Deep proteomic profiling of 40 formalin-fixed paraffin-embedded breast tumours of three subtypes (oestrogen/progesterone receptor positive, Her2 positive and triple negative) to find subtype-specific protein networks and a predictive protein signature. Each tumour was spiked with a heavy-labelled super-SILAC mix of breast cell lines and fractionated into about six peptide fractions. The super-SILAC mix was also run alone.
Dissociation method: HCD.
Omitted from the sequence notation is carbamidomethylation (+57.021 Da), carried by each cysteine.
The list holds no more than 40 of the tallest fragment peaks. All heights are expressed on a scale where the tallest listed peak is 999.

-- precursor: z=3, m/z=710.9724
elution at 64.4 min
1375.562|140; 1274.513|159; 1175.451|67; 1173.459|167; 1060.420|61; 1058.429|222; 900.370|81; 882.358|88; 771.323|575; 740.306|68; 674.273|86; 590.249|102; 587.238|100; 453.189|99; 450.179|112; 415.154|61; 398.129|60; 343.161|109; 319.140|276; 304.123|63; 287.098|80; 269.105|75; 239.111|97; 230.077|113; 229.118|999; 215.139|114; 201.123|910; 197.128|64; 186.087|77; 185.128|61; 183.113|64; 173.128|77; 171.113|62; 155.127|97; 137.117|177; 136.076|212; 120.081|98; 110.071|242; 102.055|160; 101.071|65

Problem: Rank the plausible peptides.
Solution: VEIGGDGQTTDGTEPSHMHY
How sure: 0.99

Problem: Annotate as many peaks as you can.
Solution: immonium Q at 101.071; immonium E at 102.055; immonium H at 110.071; immonium Y at 136.076; internal-IG at 171.113; internal-GQ at 186.087; a2 at 201.123; b2 at 229.118; internal-GGD at 230.077; internal-HM at 269.105; internal-GGDG at 287.098; y2 at 319.140; internal-IGGD at 343.161; y3 at 450.179; internal-PSHM at 453.189; y4 at 587.238; internal-PSHMH at 590.249; y5 at 674.273; y6 at 771.323; y7-H2O at 882.358; y7 at 900.370; y9 at 1058.429; y10 at 1173.459; y11 at 1274.513; y12 at 1375.562